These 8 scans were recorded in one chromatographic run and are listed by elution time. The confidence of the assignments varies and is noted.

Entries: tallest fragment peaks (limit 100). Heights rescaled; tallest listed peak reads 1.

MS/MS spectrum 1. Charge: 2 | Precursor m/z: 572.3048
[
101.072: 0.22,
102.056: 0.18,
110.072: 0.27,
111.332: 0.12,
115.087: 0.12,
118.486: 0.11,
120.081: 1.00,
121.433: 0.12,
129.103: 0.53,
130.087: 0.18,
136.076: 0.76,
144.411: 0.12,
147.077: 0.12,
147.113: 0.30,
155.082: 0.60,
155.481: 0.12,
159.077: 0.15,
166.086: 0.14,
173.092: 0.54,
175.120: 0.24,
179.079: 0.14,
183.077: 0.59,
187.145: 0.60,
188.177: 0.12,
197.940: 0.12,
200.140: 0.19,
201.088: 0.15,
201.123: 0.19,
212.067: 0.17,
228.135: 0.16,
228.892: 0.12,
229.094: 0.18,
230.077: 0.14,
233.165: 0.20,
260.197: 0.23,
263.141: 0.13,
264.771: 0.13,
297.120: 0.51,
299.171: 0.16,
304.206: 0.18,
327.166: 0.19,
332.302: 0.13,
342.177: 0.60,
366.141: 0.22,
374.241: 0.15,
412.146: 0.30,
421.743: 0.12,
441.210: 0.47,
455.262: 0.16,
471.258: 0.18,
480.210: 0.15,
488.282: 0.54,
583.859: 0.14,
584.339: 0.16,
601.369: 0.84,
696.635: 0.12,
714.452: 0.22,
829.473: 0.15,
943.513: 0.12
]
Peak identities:
a1: 102.056
y1-H2O: 129.103
y1-NH3: 130.087
y1: 147.113
a2: 173.092
b2-H2O: 183.077
b2: 201.088
y2: 260.197
b3-H2O: 297.120
int. LNN: 342.177
y3: 374.241
b4-H2O: 412.146
int. ILNN: 455.262
y4-NH3: 471.258
y4: 488.282
y5-NH3: 584.339
y5: 601.369
y6: 714.452
y7: 829.473
y8: 943.513
Likeliest peptide: EANDILNNLK, probability 99%

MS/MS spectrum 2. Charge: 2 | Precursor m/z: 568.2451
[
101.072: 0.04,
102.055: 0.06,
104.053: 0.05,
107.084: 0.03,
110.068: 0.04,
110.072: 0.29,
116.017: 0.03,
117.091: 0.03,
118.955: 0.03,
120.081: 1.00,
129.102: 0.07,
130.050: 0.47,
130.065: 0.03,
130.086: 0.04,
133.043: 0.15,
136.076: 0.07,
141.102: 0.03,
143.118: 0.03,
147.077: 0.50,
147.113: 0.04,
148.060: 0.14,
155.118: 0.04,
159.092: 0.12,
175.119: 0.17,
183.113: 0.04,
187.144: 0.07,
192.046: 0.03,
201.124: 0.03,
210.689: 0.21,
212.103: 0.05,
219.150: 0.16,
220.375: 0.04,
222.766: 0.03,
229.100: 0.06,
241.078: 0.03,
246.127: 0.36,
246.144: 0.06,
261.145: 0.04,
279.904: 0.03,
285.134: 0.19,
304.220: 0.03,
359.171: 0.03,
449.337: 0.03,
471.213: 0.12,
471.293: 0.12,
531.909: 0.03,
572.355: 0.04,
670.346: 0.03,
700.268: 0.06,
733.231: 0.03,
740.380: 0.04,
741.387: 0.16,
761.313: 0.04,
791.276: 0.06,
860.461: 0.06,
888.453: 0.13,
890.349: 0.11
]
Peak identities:
imm Q: 101.072
imm H: 110.072
imm F: 120.081
y1-NH3: 130.050
imm C(cam): 133.043
y1: 147.077
imm W: 159.092
y2: 246.144
b2: 285.134
b3: 471.213
b5: 791.276
b6: 890.349
Likeliest peptide: FHWC(+57.02)C(+57.02)VVQ, probability 95%

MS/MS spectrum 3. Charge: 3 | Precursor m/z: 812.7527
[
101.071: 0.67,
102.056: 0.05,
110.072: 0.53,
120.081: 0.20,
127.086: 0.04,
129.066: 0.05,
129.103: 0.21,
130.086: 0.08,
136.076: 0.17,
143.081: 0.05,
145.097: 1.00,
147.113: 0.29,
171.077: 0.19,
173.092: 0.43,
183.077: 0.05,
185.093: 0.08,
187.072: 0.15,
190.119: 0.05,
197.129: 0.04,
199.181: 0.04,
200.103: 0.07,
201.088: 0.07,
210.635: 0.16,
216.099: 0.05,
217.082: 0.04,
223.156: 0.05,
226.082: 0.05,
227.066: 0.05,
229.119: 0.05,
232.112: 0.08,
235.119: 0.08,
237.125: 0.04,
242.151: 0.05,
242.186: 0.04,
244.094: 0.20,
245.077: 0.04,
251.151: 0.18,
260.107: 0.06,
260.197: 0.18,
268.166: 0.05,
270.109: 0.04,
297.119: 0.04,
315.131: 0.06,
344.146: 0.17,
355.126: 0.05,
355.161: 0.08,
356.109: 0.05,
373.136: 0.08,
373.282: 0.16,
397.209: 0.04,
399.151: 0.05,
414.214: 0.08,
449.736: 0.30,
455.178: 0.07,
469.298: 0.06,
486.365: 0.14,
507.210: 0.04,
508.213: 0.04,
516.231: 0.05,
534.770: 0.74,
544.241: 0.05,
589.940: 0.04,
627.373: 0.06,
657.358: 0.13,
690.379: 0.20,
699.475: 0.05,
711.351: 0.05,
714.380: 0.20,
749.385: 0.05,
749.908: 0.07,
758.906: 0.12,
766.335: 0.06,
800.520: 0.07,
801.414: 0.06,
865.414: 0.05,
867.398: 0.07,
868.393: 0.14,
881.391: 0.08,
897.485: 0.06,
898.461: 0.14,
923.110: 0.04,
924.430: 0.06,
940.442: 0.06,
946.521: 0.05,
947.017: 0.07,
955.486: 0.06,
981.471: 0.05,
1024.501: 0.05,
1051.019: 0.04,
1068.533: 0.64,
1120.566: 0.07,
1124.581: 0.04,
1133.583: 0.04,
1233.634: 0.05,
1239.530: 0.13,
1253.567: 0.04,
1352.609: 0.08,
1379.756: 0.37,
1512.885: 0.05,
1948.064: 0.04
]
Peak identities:
imm Q: 101.071
imm E: 102.056
imm H: 110.072
y1-H2O: 129.103
y1-NH3: 130.086
imm Y: 136.076
a2: 145.097
y1: 147.113
b2: 173.092
y2-H2O: 242.186
y2: 260.197
int. AQD: 315.131
int. DEV: 344.146
int. QDE-H2O: 355.126
int. QDE: 373.136
y3: 373.282
b4-NH3: 399.151
int. YLH: 414.214
y8++: 469.298
y4: 486.365
int. DEVY: 507.210
y12++: 690.379
y6: 699.475
y13-H2O++: 749.908
y13++: 758.906
y7: 800.520
y16++: 946.521
y16++ iso1: 947.017
b12-H2O: 1352.609
y12: 1379.756
Likeliest peptide: TAQDEVYLHPSEEHTNVLLLK, probability 99%

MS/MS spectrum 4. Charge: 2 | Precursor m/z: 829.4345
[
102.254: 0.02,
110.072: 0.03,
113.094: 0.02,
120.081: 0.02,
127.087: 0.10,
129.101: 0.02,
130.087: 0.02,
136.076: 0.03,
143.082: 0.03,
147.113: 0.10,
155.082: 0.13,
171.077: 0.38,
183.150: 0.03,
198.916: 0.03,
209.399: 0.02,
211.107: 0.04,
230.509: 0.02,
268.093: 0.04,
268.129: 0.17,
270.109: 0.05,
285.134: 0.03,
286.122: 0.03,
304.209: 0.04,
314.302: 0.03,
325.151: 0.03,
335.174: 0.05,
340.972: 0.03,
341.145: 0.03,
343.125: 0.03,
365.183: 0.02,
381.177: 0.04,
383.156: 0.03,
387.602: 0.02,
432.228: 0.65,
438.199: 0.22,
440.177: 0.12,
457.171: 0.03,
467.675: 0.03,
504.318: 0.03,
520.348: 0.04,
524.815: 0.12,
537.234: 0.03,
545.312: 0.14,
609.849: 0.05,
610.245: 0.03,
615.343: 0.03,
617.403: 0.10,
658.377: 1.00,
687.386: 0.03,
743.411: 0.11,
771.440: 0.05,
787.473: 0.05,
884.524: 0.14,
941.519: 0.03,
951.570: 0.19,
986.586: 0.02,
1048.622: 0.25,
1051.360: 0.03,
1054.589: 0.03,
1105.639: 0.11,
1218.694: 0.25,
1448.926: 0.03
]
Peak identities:
int. GP-CO: 127.087
y1-H2O: 129.101
y1-NH3: 130.087
int. P(+15.99)G-CO: 143.082
y1: 147.113
int. GP: 155.082
int. P(+15.99)G: 171.077
int. PP(+15.99): 211.107
b3-H2O: 268.093
int. P(+15.99)GP: 268.129
int. PGM: 286.122
int. GPP(+15.99)G: 325.151
y3: 335.174
b4: 343.125
int. PP(+15.99)GP: 365.183
int. P(+15.99)GPP(+15.99): 381.177
int. DP(+15.99)GP: 383.156
y4: 432.228
int. P(+15.99)GPP(+15.99)G: 438.199
b5: 440.177
int. PPPVI: 504.318
int. PPVIL: 520.348
y10++: 524.815
y5: 545.312
y12++: 609.849
b7: 610.245
int. PPPVIL: 617.403
y13++: 658.377
y15++: 743.411
y9: 951.570
y10: 1048.622
y11: 1105.639
y12: 1218.694
Likeliest peptide: GDP(+15.99)GPP(+15.99)GPPPVILPGMK, probability 75% or other, probability 25%

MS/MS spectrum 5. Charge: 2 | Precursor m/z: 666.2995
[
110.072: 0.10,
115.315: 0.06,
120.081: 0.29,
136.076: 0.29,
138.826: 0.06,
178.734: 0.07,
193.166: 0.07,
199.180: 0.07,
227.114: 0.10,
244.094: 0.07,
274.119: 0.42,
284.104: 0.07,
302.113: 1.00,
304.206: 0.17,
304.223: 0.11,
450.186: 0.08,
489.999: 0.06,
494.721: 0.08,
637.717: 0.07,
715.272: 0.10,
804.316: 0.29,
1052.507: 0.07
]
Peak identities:
imm H: 110.072
imm Y: 136.076
y2: 227.114
a2: 274.119
b2-H2O: 284.104
b2: 302.113
int. PSDYDH: 715.272
y7: 804.316
Likeliest peptide: DWILPSDYDHA, probability 70% or other, probability 30%

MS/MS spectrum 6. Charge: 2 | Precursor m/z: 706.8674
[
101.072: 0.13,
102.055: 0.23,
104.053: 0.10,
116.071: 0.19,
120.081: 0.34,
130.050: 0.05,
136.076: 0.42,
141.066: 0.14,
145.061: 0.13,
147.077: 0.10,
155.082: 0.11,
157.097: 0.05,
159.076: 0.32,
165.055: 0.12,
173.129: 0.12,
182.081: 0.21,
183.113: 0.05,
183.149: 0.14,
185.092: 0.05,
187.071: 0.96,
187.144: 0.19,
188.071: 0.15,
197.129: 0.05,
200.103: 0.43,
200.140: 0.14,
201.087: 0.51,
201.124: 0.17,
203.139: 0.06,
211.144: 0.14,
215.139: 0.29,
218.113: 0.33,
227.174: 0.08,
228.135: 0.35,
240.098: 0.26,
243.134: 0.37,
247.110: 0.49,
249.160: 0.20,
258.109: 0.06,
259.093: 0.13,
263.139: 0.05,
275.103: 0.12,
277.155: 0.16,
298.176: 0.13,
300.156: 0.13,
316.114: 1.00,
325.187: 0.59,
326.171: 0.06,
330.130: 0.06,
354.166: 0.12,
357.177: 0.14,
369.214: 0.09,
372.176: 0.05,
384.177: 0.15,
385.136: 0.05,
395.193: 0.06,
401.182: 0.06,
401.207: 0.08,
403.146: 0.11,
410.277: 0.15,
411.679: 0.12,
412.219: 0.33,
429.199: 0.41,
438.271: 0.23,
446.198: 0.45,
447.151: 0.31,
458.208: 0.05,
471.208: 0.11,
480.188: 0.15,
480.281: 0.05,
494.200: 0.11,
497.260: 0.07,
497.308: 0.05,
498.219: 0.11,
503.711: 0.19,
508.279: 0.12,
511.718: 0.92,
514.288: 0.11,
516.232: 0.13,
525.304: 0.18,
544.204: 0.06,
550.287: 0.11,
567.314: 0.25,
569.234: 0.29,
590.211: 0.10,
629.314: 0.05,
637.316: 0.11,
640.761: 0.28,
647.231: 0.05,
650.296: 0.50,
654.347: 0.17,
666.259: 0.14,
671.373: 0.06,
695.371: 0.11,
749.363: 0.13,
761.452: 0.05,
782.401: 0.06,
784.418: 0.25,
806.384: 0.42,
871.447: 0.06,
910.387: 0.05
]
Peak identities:
imm Q: 101.072
imm E: 102.055
a2: 159.076
b2: 187.071
y2-H2O: 200.103
y2-NH3: 201.087
y2: 218.113
int. LSP: 298.176
b3: 316.114
int. PLN: 325.187
y3-NH3: 330.130
int. EEL-H2O: 354.166
int. NLE: 357.177
int. EEL: 372.176
int. SPLN: 412.219
b4: 429.199
int. PLNL: 438.271
int. PLNLE: 567.314
b6: 629.314
int. PLNLEQ: 695.371
y7: 784.418
y8: 871.447
Likeliest peptide: GEELLSPLNLEQA, probability 99%

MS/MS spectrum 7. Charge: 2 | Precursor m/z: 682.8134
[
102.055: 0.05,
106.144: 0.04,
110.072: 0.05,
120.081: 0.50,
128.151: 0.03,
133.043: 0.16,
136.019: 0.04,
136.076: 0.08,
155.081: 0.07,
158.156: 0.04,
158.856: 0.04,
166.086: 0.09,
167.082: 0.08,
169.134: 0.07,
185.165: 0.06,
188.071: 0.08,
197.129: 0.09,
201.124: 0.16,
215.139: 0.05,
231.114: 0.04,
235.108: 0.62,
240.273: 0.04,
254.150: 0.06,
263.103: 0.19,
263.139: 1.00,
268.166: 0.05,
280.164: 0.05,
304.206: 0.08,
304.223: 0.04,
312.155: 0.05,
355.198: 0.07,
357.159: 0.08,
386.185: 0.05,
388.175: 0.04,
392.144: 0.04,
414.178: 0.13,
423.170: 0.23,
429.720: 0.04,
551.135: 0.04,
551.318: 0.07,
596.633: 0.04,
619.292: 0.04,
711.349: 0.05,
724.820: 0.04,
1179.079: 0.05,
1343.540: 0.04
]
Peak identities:
imm E: 102.055
imm F: 120.081
imm C(cam): 133.043
int. GP: 155.081
y1: 166.086
int. PV-CO: 169.134
int. PV: 197.129
int. SL: 201.124
a2: 235.108
int. GPV: 254.150
b2: 263.103
y2: 263.139
int. LGP: 268.166
int. PSLG: 355.198
int. PVC(+57.02): 357.159
b3: 392.144
int. GPVC(+57.02): 414.178
y3: 423.170
int. PSLGPV: 551.318
y5: 619.292
Likeliest peptide: DFEPSLGPVC(+57.02)PF, probability 99%

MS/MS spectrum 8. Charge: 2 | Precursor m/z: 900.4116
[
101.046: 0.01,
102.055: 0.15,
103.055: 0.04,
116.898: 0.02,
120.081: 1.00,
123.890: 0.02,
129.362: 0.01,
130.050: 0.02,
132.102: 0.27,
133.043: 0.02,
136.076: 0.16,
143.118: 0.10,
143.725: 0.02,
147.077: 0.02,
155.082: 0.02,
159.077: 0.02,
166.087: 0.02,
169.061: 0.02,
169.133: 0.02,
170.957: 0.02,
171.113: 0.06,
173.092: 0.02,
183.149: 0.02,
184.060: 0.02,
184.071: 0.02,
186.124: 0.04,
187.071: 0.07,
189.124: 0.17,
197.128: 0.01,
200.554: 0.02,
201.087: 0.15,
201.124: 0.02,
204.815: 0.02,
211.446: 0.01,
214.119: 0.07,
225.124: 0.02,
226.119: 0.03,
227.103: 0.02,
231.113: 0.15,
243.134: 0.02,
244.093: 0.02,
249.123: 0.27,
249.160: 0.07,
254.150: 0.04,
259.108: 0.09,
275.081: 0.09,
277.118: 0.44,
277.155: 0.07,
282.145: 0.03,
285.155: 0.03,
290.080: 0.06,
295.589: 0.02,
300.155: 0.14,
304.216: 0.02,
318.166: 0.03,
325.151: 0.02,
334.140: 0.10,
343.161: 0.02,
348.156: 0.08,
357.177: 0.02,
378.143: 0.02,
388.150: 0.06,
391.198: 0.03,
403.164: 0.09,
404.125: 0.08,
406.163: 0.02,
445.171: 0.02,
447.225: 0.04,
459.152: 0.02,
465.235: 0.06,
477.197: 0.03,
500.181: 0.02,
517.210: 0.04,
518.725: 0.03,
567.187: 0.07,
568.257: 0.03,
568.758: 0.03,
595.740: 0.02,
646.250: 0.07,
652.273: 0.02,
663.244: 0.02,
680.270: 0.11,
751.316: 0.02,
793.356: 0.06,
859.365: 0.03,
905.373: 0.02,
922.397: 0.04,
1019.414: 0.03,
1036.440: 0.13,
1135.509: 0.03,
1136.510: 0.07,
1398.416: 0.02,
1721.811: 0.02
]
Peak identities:
imm E: 102.055
imm F: 120.081
y1: 132.102
imm C(cam): 133.043
imm Y: 136.076
int. EG-CO: 159.077
int. EG-H2O: 169.061
y2-H2O: 171.113
int. AE-CO: 173.092
int. NV-CO: 186.124
int. EG: 187.071
y2: 189.124
int. AE: 201.087
int. NV: 214.119
int. EL-H2O: 225.124
int. EL: 243.134
int. EN: 244.093
int. EF-CO: 249.123
a2: 249.160
int. EF-H2O: 259.108
int. NC(+57.02): 275.081
int. EF: 277.118
b2: 277.155
int. NVA: 285.155
int. C(+57.02)E: 290.080
y3-H2O: 300.155
y3: 318.166
int. ENV-H2O: 325.151
int. FEG: 334.140
int. ENV: 343.161
int. AEF: 348.156
int. LEN: 357.177
int. EFE-H2O: 388.150
b3: 391.198
int. C(+57.02)EL: 403.164
int. NC(+57.02)E: 404.125
int. EFE: 406.163
y4-H2O: 447.225
y4: 465.235
int. AEFE: 477.197
int. NC(+57.02)EL: 517.210
int. YNC(+57.02)E: 567.187
a5: 652.273
b5-NH3: 663.244
b5: 680.270
b6: 793.356
b7-NH3: 905.373
b7: 922.397
b8-NH3: 1019.414
b8: 1036.440
b9: 1135.509
Likeliest peptide: IYNC(+57.02)ELENVAEFEGL, probability 99%

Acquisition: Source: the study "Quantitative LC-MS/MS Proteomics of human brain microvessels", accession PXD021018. Sampled organism(s): Homo sapiens. Brain microvessel protein solubilised with sodium deoxycholate, FASP digestion with Lys-C and trypsin, C18 desalting; 180 min reversed-phase gradient on UltiMate 3000 nanoLC coupled to Q Exactive HF, positive mode data-dependent acquisition. Digestion: trypsin. Which instrument and fragmentation? Q Exactive HF and HCD.